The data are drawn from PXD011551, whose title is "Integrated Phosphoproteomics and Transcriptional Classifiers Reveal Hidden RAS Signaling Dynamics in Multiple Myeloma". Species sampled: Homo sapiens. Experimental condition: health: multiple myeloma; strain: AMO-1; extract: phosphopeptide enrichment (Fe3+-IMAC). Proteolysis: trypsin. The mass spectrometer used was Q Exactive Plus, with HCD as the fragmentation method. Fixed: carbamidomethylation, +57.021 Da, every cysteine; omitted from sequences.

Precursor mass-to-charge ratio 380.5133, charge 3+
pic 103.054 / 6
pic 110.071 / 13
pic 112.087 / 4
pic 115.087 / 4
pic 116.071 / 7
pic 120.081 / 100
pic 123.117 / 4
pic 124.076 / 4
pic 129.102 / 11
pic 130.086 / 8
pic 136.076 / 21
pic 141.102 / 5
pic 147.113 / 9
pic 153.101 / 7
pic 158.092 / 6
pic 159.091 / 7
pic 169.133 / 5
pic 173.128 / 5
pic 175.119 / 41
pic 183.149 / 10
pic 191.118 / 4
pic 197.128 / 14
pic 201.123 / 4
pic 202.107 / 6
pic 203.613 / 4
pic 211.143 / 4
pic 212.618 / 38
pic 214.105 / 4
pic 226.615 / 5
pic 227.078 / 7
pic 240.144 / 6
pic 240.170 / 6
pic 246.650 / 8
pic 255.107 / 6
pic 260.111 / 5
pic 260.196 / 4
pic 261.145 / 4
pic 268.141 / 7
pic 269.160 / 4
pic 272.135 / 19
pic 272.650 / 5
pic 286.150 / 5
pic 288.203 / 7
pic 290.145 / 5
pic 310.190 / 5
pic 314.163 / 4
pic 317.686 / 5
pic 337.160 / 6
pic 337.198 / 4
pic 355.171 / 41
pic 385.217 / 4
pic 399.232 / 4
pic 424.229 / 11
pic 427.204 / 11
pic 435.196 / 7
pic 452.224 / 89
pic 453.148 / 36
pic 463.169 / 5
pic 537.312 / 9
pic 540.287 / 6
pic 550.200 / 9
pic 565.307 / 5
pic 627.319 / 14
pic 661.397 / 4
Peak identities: y1+ 175.119 | y2+ 290.145 | y3+ 427.204 | y3++ 214.105 | y4+ 540.287 | y5+ 627.319 | y5++ 314.163 | y1-NH3+ 158.092 | y2-H2O+ 272.135 | a2+ 191.118 | immonium H 110.071 | immonium R-NH3 112.087 | immonium F 120.081
Suggested sequence: FAT(ph)LSLHDR - 0.99
Chemical formula: C47H75N14O17P
Monoisotopic mass: 1138.5172 Da
Error: +0.7 ppm
Share of listed intensity explained: 31%
Source protein: WD repeat-containing protein 20 (WDR20, Q8TBZ3)
Species: Homo sapiens
Order taken from the database: F1-L4